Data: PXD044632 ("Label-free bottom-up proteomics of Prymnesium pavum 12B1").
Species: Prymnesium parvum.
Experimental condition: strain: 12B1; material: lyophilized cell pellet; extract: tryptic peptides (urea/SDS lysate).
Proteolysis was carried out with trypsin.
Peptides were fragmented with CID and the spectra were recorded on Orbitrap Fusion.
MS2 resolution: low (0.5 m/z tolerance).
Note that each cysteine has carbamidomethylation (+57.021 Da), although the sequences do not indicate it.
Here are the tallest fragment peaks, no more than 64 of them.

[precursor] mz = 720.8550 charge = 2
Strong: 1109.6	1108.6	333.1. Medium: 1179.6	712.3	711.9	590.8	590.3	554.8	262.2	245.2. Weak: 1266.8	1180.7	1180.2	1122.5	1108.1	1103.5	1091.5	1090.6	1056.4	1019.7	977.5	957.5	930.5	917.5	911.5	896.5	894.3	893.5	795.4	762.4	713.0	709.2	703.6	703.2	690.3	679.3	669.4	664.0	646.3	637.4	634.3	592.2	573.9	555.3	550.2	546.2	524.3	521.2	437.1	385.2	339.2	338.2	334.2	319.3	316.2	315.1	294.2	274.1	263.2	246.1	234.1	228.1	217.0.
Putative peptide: NFAPDTGTLSVYR (99%)
Chemical formula: C64H97N17O21 | Calculated monoisotopic mass: 1439.7045 Da | Cleavages seen: 8 of 12 | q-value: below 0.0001 | From protein: pyruvate carboxylase (AB1Y20_022075, A0AB34JG84)
Ions assigned: 234.1 -> a2, 245.2 -> b2-NH3, 262.2 -> b2, 315.1 -> b3-H2O, 316.2 -> b3-NH3, 333.1 -> b3, 338.2 -> y2, 524.3 -> y4, 554.8 -> y10++, 590.3 -> y11++, 637.4 -> y5, 703.2 -> b7, 711.9 -> parent-H2O++, 795.4 -> y7, 896.5 -> y8, 917.5 -> b9, 1090.6 -> y10-H2O, 1103.5 -> b11, 1108.6 -> y10, 1109.6 -> y10 iso1, 1179.6 -> y11